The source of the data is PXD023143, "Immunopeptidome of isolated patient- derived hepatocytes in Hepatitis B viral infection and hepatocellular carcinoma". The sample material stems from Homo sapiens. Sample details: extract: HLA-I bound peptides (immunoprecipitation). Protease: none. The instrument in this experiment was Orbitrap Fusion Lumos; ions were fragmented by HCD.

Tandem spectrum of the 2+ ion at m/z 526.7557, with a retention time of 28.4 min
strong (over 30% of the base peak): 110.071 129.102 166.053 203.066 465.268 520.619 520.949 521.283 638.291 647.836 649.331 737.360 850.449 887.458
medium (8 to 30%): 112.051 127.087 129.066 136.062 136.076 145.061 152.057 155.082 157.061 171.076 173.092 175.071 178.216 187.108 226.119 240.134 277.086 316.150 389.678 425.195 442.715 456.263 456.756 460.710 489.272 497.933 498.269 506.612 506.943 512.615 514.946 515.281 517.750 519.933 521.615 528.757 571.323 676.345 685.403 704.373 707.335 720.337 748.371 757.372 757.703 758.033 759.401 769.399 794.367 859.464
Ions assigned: 166.053 [y1 +M(+15.99)], 638.291 [y5], 737.360 [y6 +V], 850.449 [y7 +L], 203.066 [b2 +SD], 316.150 [b3 +L], 571.323 [b5 +VR], 759.401 [b7 +ST], 887.458 [b8 +Q], 277.086 [y2-17], 720.337 [y6-17], 175.071 [a2], 859.464 [a8], 517.750 [precursor-18^2+]
Rank 1: SDLVRSTQM(+15.99)
P(correct): 0.99
Mods: oxidation on M9
Molecular formula: C41H73N13O17S
Share of listed intensity explained: 26%
Bond coverage: 6 of 8
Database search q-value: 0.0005
Neutral mass: 1051.497 Da
Stretches of unproven order: S1-D2, S6-T7